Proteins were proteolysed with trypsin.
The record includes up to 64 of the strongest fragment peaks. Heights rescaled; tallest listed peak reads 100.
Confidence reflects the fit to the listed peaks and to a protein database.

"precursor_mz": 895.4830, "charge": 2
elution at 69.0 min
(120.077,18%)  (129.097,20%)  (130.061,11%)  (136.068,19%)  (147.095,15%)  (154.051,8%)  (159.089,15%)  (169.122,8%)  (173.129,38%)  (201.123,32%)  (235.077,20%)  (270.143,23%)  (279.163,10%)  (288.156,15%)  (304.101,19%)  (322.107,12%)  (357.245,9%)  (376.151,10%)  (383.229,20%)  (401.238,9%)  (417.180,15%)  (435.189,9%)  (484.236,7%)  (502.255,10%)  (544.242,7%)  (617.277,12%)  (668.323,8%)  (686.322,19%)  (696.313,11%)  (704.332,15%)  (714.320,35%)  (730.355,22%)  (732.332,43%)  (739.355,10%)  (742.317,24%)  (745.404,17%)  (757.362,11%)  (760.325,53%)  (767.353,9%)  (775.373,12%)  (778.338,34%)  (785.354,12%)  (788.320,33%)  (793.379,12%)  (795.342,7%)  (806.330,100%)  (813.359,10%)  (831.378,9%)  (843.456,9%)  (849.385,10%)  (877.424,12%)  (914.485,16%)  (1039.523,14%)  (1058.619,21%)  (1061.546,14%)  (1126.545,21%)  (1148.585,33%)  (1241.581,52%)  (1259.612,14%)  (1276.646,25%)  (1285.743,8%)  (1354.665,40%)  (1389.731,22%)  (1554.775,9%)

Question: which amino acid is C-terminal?
K, lysine.

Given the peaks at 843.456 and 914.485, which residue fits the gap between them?
A residue mass of 71.037, that of alanine (A), matches the observed gap of 71.029.

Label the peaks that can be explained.
173.129 [a(2)+]; 1148.585 [y(10)+]; 201.123 [b(2)+]; 1276.646 [y(11)+]; 270.143 [b(3)-H2O+]; 1389.731 [y(12)+]; 730.355 [y(6)+]; 383.229 [b(4)-H2O+]; 914.485 [y(8)+]; 288.156 [b(3)+]; 1061.546 [y(9)+]; 1259.612 [y(11)-NH3+]; 617.277 [y(5)+]; 502.255 [y(4)+]; 843.456 [y(7)+]; 401.238 [b(4)+]; 484.236 [y(4)-H2O+]

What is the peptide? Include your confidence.
* TVSIIQSFAILDEPEK	99%

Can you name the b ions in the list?
b2, b3 and b4.

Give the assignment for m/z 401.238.
It is b(4)+ at m/z 401.238: the first 4 residues (TVSI), charge 1+.

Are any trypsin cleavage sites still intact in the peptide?
None.

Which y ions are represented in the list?
y4, y5, y6, y7, y8, y9, y10, y11 and y12.